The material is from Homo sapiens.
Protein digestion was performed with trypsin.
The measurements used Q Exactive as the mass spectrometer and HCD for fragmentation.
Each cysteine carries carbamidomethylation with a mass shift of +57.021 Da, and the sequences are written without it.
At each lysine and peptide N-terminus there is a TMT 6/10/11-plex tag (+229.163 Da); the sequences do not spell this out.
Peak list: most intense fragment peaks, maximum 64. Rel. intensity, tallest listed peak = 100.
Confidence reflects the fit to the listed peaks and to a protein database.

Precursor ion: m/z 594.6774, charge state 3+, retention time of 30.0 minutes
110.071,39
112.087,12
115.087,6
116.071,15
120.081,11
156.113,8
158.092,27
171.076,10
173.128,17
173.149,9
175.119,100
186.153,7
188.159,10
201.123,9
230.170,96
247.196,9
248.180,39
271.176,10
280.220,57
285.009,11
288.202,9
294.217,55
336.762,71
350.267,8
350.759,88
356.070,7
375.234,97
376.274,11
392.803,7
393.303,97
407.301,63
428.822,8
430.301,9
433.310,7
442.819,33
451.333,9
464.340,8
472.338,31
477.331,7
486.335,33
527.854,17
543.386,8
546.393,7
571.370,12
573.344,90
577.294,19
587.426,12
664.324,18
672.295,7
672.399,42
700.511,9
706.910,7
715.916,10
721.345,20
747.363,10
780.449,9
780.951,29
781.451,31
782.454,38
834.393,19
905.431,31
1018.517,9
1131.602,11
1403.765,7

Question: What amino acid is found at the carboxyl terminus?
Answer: Arginine [R].

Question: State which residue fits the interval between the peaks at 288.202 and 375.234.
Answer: Measured gap 87.032 versus residue mass 87.032: a match to serine (S).

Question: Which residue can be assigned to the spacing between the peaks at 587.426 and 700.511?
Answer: It works out to 113.085, which fits leucine or isoleucine (L/I) (residue mass 113.084).

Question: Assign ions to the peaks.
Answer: y1+ +R 175.12, y2+ +L 288.20, y3+ +S 375.23, y5+ +SD 577.29, y6+ +S 664.32, b1+ +K 587.43, b1++ 294.22, b2+ +L 700.51, b2++ 350.76, b3++ +I 407.30, b4++ +A 442.82, b5++ +S 486.34, y1-NH3+ 158.09, y2-NH3+ 271.18, y7-CH4SO+ 747.36, y8-CH4SO+ 834.39, y9-CH4SO+ 905.43, y10-CH4SO+ 1018.52, y11-CH4SO+ 1131.60, b5-H2O++ 477.33, p-CH4SO+++ 573.34, immonium R-NH3 112.09, intact tag 230.17

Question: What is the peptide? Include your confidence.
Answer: KLIASM[Oxidation]SSDSLR
Conf.: confident

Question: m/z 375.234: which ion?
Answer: m/z 375.234 is due to y3+, that is, the last 3 residues (SLR), charge 1+.

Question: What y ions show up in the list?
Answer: y1, y2, y3, y5 and y6.

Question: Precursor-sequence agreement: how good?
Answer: Expected m/z 594.6780; deviation -1.1 ppm.